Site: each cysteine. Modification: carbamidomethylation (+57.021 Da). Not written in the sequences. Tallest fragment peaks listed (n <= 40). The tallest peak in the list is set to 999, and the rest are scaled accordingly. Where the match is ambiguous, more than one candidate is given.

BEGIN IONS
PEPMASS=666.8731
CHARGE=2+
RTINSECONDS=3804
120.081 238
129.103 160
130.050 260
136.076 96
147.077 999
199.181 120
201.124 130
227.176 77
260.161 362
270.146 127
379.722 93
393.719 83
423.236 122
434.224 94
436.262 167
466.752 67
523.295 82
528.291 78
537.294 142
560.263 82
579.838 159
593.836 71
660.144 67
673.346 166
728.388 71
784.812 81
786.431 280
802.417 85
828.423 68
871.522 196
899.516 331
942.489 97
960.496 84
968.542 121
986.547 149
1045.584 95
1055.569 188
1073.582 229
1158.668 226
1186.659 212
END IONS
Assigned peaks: 130.05 = y1-17 | 147.08 = y1 | 199.18 = int. IL-28 | 201.12 = int. IS | 227.18 = int. IL | 260.16 = y2 | 393.72 = b6^2 | 434.22 = y4 | 528.29 = b9-18^2 | 537.29 = b9^2 | 560.26 = b4 | 593.84 = b10^2 | 673.35 = b5 | 786.43 = b6 | 871.52 = a7 | 899.52 = b7 | 968.54 = b8-18 | 986.55 = b8 | 1045.58 = a9 | 1055.57 = b9-18 | 1073.58 = b9 | 1158.67 = a10 | 1186.66 = b10
Peptide: DRCKILISSLQ [90%]
Precursor mass error: +6.4 ppm
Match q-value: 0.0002
From protein: Cleavage and polyadenylation specificity factor subunit 6 (LOC113500207, A0A7E5W943)
Location: 574-584
Protein's organism: Trichoplusia ni
Residues the ladder does not order: D1-K4

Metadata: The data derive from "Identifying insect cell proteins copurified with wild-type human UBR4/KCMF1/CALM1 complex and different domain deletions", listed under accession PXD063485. This sample is of Trichoplusia ni origin. Enzymatic digestion was performed using Asp-N. Precursors were fragmented using HCD; instrument: Orbitrap Exploris 480.